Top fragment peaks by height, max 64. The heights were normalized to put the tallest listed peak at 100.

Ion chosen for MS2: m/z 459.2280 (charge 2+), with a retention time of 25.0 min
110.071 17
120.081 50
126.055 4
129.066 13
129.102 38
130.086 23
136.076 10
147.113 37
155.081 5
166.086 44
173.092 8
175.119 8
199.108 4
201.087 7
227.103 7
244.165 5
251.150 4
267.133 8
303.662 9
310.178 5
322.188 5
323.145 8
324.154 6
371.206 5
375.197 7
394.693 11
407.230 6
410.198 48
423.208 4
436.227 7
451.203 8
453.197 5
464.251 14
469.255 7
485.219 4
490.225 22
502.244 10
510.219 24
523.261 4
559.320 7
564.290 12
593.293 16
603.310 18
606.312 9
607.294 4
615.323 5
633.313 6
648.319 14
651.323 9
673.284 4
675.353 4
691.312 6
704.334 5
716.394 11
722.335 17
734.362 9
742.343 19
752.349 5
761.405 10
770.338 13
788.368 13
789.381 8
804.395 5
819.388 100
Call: GANAHLSTF
Confidence in the match: 99%
Lower-ranked matches: none in contention
Calculated monoisotopic mass: 916.4403 Da
Precursor error: +1.3 ppm
Explained intensity: 25%
Cleavages seen: 6 of 8
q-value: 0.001
Species: Mus musculus
Specificity: one end was not made by the enzyme
Residues whose order the peaks leave open: G1-A2, A4-H5
Peak identities: 166.086 = y1 | 267.133 = y2 | 675.353 = y6 | 789.381 = y7 | 129.066 = b2 | 451.203 = b5 | 564.290 = b6 | 651.323 = b7 | 633.313 = b7-H2O | 734.362 = b8-H2O | 423.208 = a5 | 322.188 = internal AHL | 323.145 = internal NAH | 436.227 = internal NAHL | 110.071 = imm H | 120.081 = imm F

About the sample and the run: Sample species: Mus musculus. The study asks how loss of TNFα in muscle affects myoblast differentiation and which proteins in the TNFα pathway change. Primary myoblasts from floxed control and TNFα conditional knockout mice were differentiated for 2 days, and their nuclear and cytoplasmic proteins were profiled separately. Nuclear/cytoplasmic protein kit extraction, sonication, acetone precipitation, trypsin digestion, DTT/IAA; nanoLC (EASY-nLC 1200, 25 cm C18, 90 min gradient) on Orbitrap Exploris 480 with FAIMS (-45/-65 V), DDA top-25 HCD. Recorded for this sample: material: primary myoblasts; genotype: floxed control (Tnf flox); time: 2 days differentiation; extract: cytoplasmic protein fraction. Enzyme: trypsin. These are HCD spectra acquired on Orbitrap Exploris 480.